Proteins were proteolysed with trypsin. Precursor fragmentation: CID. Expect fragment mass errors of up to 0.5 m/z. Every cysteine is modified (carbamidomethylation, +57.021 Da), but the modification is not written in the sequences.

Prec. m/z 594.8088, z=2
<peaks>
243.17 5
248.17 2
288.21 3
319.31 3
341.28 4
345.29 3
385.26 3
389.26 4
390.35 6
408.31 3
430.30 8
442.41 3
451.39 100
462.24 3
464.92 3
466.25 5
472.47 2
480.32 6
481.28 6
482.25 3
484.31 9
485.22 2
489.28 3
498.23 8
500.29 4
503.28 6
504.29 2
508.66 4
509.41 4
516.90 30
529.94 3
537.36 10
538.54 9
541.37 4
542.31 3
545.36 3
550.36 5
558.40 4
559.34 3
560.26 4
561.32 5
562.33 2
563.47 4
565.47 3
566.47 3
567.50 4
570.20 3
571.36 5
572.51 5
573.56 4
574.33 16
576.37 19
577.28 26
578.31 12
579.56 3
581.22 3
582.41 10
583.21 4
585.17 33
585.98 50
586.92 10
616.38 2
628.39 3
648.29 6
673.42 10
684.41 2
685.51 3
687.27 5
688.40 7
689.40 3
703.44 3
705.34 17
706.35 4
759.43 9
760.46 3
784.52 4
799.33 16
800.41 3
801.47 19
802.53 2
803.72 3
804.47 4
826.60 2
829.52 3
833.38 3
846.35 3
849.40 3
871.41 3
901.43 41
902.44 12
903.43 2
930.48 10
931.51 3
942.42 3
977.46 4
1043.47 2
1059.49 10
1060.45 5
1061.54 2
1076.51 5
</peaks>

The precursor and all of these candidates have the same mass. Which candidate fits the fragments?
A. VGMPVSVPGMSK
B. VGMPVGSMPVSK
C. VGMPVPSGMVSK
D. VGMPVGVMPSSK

(B)
Match counts for b and y ions: 10 for A, 15 for B, 10 for C and 11 for D.

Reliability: almost certain, 99%
Matched peaks: 288.21 (b3+), 385.26 (b4+), 430.30 (y4+), 451.39 (y9++), 466.25 (b5-H2O+), 484.31 (b5+), 485.22 (b5+ isotope), 516.90 (y10++), 541.37 (b6+), 561.32 (y5+), 562.33 (y5+ isotope), 585.98 (precursor-H2O++), 628.39 (b7+), 648.29 (y6+), 688.40 (y7-NH3+), 689.40 (y7-NH3+ isotope), 705.34 (y7+), 706.35 (y7+ isotope), 759.43 (b8+), 760.46 (b8+ isotope), 804.47 (y8+), 901.43 (y9+), 902.44 (y9+ isotope)